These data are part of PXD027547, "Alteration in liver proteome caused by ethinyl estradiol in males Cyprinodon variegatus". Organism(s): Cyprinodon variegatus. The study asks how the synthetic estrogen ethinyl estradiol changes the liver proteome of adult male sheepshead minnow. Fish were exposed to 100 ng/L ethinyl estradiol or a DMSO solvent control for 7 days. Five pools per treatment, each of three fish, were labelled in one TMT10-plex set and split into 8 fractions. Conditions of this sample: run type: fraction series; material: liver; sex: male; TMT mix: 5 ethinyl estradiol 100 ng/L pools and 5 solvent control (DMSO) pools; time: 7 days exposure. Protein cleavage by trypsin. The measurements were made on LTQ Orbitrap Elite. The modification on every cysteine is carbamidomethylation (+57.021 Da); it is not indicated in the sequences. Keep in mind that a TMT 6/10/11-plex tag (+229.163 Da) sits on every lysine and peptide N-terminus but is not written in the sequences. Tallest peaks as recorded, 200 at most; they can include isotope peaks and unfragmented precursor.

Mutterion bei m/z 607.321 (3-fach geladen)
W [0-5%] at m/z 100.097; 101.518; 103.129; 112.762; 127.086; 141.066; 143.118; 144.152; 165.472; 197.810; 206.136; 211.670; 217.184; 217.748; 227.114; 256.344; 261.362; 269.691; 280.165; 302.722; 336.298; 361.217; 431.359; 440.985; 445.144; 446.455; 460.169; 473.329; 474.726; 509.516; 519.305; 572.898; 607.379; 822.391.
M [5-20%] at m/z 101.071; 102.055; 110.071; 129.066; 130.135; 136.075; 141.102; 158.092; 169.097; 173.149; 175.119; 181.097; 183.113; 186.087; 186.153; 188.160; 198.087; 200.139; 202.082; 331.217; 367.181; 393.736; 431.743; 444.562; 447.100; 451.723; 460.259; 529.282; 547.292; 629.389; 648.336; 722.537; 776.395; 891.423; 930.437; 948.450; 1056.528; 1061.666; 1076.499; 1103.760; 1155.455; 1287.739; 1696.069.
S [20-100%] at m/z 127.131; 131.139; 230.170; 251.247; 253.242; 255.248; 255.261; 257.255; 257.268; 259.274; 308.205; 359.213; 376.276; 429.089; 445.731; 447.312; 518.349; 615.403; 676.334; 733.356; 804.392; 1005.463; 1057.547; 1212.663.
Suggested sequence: ETSEGASGGAEPAAK, very high, 99%
Modifications: only the fixed ones
Monoisotopic mass: 1818.9365 Da
Bond coverage: 14 of 14
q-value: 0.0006
Taxon: Cyprinodon variegatus
Precursor neutral mass: 1818.941 Da
Order taken from the database: none
What each peak is:
- 376.276: y1
- 447.312: y2
- 518.349: y3
- 615.403: y4
- 308.205: y4²⁺
- 359.213: b1
- 460.259: b2
- 547.292: b3
- 676.334: b4
- 733.356: b5
- 804.392: b6
- 891.423: b7
- 948.450: b8
- 1005.463: b9
- 1076.499: b10
- 529.282: b3-H2O
- 930.437: b8-H2O
- 331.217: a1
- 648.336: a4
- 776.395: a6
- 186.087: internal GGA
- 202.082: internal SGG
- 102.055: E immonium
- 230.170: cleaved tag
- 127.131: reporter ion
- 130.135: reporter ion
- 131.139: reporter ion